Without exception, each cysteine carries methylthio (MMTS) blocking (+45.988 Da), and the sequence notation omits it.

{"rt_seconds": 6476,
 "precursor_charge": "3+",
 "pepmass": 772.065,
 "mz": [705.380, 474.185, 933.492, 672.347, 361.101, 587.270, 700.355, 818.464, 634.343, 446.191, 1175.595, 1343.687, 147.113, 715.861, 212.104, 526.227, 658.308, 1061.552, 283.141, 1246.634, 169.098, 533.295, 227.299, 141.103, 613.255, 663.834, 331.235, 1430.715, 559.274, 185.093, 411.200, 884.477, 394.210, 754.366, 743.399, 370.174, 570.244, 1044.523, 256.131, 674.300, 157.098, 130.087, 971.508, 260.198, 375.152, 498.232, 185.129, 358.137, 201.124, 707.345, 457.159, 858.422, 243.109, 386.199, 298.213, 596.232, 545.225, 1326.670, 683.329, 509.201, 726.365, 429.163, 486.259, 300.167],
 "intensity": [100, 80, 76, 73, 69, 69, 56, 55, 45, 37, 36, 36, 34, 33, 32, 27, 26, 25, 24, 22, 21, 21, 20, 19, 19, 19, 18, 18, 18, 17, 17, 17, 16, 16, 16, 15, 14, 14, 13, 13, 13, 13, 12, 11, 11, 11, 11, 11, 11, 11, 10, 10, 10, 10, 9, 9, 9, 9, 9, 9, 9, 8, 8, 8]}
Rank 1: PNCIILAISPANQDLATSDAIK (0.50); PNCIILAISPANQDIATSDAIK (0.50)
Leucine and isoleucine cannot be told apart here.
Observed mass: 2313.173 Da
Peaks accounted for (first sequence): y1 = 147.113; y2 = 260.198; y3 = 331.235; y5 = 533.295; y6 = 634.343; y7 = 705.380; y8 = 818.464; y9 = 933.492; y10 = 1061.552; y11 = 1175.595; y12 = 1246.634; y13 = 1343.687; y13²⁺ = 672.347; y14 = 1430.715; y14²⁺ = 715.861; b2 = 212.104; b3 = 361.101; b4 = 474.185; b5 = 587.270; b6 = 700.355; b8 = 884.477; b9 = 971.508; y1-NH3 = 130.087; y10-NH3 = 1044.523; y13-NH3 = 1326.670; y13-NH3²⁺ = 663.834; y14-NH3²⁺ = 707.345; b4-NH3 = 457.159; b5-NH3 = 570.244; b6-NH3 = 683.329; b7-NH3 = 754.366; a4 = 446.191; a5 = 559.274; int. PA-CO = 141.103; int. SP-CO = 157.098; int. PA = 169.098; int. SP = 185.093; int. LA = 185.129; int. IS = 201.124; int. NQ = 243.109; int. SPA = 256.131; int. PAN = 283.141; int. ILA = 298.213; int. NQD = 358.137; int. SPAN = 370.174; int. ATSD = 375.152; int. PANQ = 411.200; int. PANQD = 526.227

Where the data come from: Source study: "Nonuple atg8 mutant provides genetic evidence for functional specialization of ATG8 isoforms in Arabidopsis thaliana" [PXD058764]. Sample source (organism): Arabidopsis thaliana. The sample: strain: Col-0; material: seedlings, 7-day-old; extract: streptavidin pull-down of biotinylated proteins, on-bead trypsin digest. Proteolysis: trypsin. Acquisition: HCD on Orbitrap Exploris 480.